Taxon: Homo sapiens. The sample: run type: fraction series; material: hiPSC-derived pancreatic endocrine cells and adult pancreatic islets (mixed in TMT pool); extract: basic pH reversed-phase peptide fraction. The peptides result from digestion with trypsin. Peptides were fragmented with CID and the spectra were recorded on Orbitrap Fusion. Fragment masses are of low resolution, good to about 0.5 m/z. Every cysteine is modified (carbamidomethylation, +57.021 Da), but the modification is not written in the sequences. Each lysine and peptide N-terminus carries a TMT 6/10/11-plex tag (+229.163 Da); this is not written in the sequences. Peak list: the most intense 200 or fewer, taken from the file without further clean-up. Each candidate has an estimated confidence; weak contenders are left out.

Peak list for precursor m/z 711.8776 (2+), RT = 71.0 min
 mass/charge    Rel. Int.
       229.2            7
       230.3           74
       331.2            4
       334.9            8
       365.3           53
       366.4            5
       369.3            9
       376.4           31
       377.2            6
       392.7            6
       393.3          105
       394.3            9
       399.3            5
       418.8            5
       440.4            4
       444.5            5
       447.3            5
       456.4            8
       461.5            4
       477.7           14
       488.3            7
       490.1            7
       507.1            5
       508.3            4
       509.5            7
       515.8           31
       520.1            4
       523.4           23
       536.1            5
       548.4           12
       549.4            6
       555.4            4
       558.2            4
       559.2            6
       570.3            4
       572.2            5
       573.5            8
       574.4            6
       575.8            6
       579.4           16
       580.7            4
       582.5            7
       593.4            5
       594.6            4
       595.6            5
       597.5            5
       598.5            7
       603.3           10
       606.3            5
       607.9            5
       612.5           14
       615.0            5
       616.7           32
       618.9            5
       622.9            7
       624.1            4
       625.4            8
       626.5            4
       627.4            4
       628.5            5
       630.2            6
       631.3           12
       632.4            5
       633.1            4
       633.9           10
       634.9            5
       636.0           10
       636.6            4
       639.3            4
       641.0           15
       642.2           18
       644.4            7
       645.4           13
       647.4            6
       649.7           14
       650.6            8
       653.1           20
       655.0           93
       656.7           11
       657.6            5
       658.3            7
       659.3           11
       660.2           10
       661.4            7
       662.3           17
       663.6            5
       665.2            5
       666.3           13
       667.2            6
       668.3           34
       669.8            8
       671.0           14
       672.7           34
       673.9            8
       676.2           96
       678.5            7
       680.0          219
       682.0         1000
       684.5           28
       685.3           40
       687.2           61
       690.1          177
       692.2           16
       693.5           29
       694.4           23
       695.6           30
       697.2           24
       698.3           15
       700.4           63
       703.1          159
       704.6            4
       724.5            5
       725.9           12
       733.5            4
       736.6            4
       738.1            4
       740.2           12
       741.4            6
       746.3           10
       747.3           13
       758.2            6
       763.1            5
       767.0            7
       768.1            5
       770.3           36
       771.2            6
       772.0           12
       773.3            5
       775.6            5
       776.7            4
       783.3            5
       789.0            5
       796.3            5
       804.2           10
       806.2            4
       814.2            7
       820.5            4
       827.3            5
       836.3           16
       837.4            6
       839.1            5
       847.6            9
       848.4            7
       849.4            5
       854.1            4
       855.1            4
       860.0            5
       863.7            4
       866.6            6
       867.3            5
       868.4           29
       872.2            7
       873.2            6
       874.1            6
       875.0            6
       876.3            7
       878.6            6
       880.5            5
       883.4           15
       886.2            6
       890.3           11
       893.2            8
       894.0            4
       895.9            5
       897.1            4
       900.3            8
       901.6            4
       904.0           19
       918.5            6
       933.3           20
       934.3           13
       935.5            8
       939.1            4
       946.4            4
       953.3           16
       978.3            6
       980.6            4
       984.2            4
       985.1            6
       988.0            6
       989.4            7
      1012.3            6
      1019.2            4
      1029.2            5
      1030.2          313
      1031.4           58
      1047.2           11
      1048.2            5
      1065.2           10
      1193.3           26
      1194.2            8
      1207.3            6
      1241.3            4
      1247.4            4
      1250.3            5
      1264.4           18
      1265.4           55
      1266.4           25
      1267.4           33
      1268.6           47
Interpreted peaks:
y1	376.4
y2	523.4
y4	770.3
y5	933.3
y6	1030.2
y6++	515.8
b1	393.3
a1	365.3
p-H2O++	703.1
y1 isotope	377.2
b1 isotope	394.3
y4 isotope	771.2
y5 isotope	934.3
Peptide call: YPYSCFK [very strong, 99%]
Mods: only the fixed ones; Monoisotopic mass: 1421.7419 Da; Precursor error: -0.9 ppm; Bonds covered: 5 of 6; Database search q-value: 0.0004; From protein: Transcription initiation factor TFIID subunit 2 (TAF2, Q6P1X5); Location: 299-305; Taxon: Homo sapiens; Precursor neutral mass: 1421.741 Da; Order not fixed by the main ion series: S4-C5